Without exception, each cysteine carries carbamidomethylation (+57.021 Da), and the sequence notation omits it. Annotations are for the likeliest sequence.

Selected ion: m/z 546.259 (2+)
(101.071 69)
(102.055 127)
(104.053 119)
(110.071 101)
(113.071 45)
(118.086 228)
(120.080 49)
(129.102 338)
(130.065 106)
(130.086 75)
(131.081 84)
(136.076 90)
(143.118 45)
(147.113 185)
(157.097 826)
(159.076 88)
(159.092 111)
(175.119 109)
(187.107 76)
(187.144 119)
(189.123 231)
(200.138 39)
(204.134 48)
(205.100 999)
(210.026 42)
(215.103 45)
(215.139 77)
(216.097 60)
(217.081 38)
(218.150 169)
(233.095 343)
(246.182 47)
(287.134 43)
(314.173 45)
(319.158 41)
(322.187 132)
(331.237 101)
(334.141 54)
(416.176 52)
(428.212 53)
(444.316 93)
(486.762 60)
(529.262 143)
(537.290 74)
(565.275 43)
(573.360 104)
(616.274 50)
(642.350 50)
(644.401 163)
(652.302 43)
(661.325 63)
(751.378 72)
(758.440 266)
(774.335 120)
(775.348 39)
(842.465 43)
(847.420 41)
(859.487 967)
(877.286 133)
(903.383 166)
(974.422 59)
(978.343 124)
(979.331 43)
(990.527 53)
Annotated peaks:
ion	m/z
y1 +V	118.09
y2 +A	189.12
b2 +AS	159.08
b7	774.34
b8 +E	903.38
b9 +A	974.42
a2	131.08
immonium E	102.06
immonium W	159.09
Rank 1: ASEKDGWEAV
Certainty: 90%
Modifications: none; Calculated monoisotopic mass: 1090.4931 Da; Precursor neutral mass: 1090.503 Da
Likely interfering peptide: TMTNAELIAK, charge 2, m/z 546.29; its peaks: y1 147.11, y2 218.15, b2 233.10, b3 334.14, y4 444.32, y5 573.36, y6 644.40, y7 758.44, y8 859.49, y9 990.53

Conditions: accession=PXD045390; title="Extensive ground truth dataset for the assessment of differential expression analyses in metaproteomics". Enzyme used for proteolysis: trypsin. Recorded with HCD fragmentation (instrument: Orbitrap Exploris 480).